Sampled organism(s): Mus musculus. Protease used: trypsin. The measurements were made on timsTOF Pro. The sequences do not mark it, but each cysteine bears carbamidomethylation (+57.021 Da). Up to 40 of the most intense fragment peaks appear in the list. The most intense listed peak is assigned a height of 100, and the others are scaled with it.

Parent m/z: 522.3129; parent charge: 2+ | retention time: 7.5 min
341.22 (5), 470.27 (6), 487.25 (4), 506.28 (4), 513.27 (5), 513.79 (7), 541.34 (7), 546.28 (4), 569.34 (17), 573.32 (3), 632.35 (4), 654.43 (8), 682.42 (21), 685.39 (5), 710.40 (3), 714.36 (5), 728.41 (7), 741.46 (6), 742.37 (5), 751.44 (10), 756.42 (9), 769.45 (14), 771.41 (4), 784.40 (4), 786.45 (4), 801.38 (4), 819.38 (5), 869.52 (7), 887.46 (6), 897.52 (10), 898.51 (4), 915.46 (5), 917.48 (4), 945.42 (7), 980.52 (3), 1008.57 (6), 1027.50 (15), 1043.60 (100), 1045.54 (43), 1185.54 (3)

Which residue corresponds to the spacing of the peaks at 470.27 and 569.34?
Spacing 99.07 -> valine (V), residue mass 99.07.

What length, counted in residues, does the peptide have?
The peptide is 9 residues long.

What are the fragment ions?
470.27 b4, 569.34 b5 +V, 682.42 b6 +I, 769.45 b7 +S, 897.52 b8 +Q, 756.42 y7-H2O, 751.44 b7-H2O, 541.34 a5, 654.43 a6, 741.46 a7, 869.52 a8

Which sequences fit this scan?
IREAVISQK
P(correct): 98%
Close rivals: nothing close

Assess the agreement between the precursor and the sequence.
The m/z calculates to 522.3140, so the error is -2.2 ppm.